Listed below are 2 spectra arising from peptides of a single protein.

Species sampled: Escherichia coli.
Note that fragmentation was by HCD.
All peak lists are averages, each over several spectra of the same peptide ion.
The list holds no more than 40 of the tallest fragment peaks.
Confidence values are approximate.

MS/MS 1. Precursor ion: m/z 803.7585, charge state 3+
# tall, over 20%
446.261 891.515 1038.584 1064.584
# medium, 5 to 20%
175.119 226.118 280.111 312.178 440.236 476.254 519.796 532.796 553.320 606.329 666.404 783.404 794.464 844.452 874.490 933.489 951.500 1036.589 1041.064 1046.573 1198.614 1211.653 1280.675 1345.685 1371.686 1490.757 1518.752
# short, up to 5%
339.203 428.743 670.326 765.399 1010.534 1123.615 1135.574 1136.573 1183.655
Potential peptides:
1. EAQGQRLPALFC[+57.0215]FPQILQHR, 99%
Peaks accounted for:
891.515 → y7
446.261 → y7 2+
1064.584 → b10
1038.584 → y8
1211.653 → b11
1198.614 → y9
951.500 → b9
553.320 → y4
666.404 → y5
794.464 → y6
1490.757 → a13
226.118 → internal PQ
1518.752 → b13
175.119 → y1
532.796 → b10 2+
783.404 → b7
1371.686 → b12
1345.685 → y10
476.254 → b9 2+
440.236 → y3
933.489 → b9-H2O
519.796 → y8 2+
874.490 → y7-NH3
312.178 → y2
1046.573 → b10-H2O
1041.064 → y17 2+
1036.589 → a10
606.329 → b11 2+
765.399 → y12 2+
1183.655 → a11
670.326 → b6
339.203 → internal PQI

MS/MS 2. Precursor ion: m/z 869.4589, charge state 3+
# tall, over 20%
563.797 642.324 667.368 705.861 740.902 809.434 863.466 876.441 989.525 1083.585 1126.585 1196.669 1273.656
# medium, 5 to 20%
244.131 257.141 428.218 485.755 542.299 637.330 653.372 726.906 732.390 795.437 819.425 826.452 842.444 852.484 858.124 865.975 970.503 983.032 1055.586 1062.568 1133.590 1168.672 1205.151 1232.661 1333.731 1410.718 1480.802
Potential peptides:
1. EAGRLDSLQLLHFHLGSQMANIR, 99%
Peaks accounted for:
876.441 → y8
1126.585 → y10
1196.669 → b11
989.525 → y9
667.368 → b12 2+
1273.656 → y11
809.434 → b14 2+
1083.585 → b10
740.902 → b13 2+
863.466 → precursor-H2O 3+
642.324 → b6
705.861 → y12 2+
563.797 → y10 2+
1410.718 → y12
970.503 → b9
1333.731 → b12
865.975 → b15 2+
1168.672 → a11
819.425 → y7
637.330 → y11 2+
542.299 → b10 2+
1480.802 → b13
732.390 → y6
485.755 → b9 2+
983.032 → y17 2+
1055.586 → a10
842.444 → b8
826.452 → y22 3+

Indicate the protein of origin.
Biosynthetic arginine decarboxylase (speA, P21170).

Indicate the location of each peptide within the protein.
EAQGQRLPALFCFPQILQHR (80-99), EAGRLDSLQLLHFHLGSQMANIR (259-281).

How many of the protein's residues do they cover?
7%, that is 43 of 658 residues.